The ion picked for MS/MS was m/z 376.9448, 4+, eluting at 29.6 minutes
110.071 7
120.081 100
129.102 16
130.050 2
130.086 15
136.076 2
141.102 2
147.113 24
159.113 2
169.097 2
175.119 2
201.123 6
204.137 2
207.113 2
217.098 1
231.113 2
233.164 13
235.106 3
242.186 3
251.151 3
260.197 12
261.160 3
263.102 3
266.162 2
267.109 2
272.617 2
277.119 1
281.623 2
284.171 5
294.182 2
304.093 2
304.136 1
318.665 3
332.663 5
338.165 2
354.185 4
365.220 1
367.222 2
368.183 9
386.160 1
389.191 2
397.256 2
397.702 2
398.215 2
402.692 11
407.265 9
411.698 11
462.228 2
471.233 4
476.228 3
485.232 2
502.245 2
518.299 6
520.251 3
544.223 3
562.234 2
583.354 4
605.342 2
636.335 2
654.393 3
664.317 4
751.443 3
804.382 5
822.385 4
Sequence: FLHEHASFEFLK - 99%
Mods: none
Molecular formula: C73H101N17O18
Precursor error: -0.6 ppm
Share of listed intensity explained: 76%
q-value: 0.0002
Neutral mass: 1503.750 Da
Interpreted peaks:
110.071 7 H immonium
120.081 100 F immonium
129.102 16 y1-H2O
130.050 2 ?
130.086 15 y1-NH3
136.076 2 ?
141.102 2 ?
147.113 24 y1
159.113 2 ?
169.097 2 ?
175.119 2 ?
201.123 6 ?
204.137 2 y3^2
207.113 2 int(SF-CO)
217.098 1 int(SF-H2O)
231.113 2 ?
233.164 13 a2
235.106 3 int(SF)
242.186 3 y2-H2O
251.151 3 int(LH)
260.197 12 y2
261.160 3 b2
263.102 3 ?
266.162 2 ?
267.109 2 int(HE)
272.617 2 ?
277.119 1 int(FE)
281.623 2 ?
284.171 5 ?
294.182 2 ?
304.093 2 ?
304.136 1 ?
318.665 3 ?
332.663 5 b5^2
338.165 2 ?
354.185 4 ?
365.220 1 ?
367.222 2 ?
368.183 9 b6^2
386.160 1 ?
389.191 2 ?
397.256 2 ?
397.702 2 ?
398.215 2 b3
402.692 11 b7-H2O^2
407.265 9 y3
411.698 11 b7^2
462.228 2 ?
471.233 4 ?
476.228 3 b8-H2O^2
485.232 2 b8^2
502.245 2 ?
518.299 6 y4-H2O
520.251 3 ?
544.223 3 ?
562.234 2 ?
583.354 4 ?
605.342 2 ?
636.335 2 ?
654.393 3 ?
664.317 4 b5
751.443 3 ?
804.382 5 b7-H2O
822.385 4 b7

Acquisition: The sample was prepared from Pocillopora acuta. Experimental condition: material: whole larvae (pool of 10); time: stage 4 settler. Protease used: trypsin. The instrument was Q Exactive HF, and the fragmentation method was HCD.